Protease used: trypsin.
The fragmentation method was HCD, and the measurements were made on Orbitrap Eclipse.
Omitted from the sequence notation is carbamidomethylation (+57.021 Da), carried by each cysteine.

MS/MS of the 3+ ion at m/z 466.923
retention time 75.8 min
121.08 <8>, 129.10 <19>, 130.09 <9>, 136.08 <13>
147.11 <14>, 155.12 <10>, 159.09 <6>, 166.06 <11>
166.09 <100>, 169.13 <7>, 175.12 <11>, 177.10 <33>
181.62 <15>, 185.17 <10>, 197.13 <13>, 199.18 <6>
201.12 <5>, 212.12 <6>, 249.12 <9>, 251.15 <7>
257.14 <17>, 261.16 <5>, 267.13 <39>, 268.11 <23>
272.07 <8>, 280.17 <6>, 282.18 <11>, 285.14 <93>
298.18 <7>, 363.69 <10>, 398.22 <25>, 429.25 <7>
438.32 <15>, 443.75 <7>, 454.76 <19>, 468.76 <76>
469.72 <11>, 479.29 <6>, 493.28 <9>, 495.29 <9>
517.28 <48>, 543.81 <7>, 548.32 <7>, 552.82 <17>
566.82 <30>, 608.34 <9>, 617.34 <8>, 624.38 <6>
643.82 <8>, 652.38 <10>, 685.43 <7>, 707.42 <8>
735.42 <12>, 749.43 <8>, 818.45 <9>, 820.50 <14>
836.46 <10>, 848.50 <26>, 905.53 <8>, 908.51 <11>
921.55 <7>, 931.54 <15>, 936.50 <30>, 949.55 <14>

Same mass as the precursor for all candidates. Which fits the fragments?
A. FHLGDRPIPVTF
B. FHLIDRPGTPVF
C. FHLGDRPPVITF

Candidate A: FHLGDRPIPVTF. The number of matched b and y ions is 10 for A, 6 for B and 8 for C.

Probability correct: 99%
Explained peaks: {"166.09": "y1", "267.13": "y2", "285.14": "b2", "398.22": "b3", "363.69": "b6 2+", "936.50": "b8", "468.76": "b8 2+", "517.28": "b9 2+", "566.82": "b10 2+", "617.34": "b11 2+", "249.12": "y2-H2O", "608.34": "b11-H2O 2+", "257.14": "a2", "908.51": "a8", "169.13": "int. PV-CO", "197.13": "int. PV", "201.12": "int. VT", "251.15": "int. HL", "280.17": "int. PVT-H2O", "298.18": "int. PVT"}